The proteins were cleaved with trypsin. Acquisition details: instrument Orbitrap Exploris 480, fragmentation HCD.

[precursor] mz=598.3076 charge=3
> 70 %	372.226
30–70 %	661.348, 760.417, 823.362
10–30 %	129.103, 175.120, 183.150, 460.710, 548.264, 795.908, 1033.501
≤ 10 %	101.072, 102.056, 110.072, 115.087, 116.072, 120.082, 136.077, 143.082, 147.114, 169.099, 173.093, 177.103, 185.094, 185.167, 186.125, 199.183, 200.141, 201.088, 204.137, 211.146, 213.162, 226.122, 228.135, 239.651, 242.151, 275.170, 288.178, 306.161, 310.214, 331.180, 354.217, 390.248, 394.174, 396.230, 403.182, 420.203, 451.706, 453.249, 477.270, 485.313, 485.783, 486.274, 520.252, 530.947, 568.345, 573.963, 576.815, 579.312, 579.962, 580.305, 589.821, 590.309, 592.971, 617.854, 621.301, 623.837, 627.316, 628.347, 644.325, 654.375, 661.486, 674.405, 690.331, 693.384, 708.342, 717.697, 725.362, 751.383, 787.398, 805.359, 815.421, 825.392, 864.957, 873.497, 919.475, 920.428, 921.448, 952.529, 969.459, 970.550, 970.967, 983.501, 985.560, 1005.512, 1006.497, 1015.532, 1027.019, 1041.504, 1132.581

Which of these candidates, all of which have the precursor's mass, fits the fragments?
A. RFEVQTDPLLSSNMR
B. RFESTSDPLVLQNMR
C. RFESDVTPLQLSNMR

B fits best. b and y ion matches: 3 for A, 18 for B and 4 for C.

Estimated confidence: 0.99
Annotated peaks: 101.072 [imm. Q], 102.056 [imm. E], 120.082 [imm. F], 175.120 [y1], 183.150 [internal PL-CO], 185.167 [internal LV-CO], 211.146 [internal PL], 213.162 [internal LV], 242.151 [internal LQ], 306.161 [y2], 310.214 [internal PLV], 331.180 [y5++], 403.182 [y3-NH3], 420.203 [y3], 451.706 [b8-H2O++], 460.710 [b8++], 477.270 [y8-NH3++], 485.783 [y8++], 520.252 [b4], 548.264 [y4], 621.301 [b5], 644.325 [y5-NH3], 661.348 [y5], 690.331 [b6-H2O], 708.342 [b6], 760.417 [y6], 805.359 [b7-H2O], 823.362 [b7], 873.497 [y7], 920.428 [b8], 970.550 [y8], 1005.512 [a9], 1033.501 [b9], 1132.581 [b10]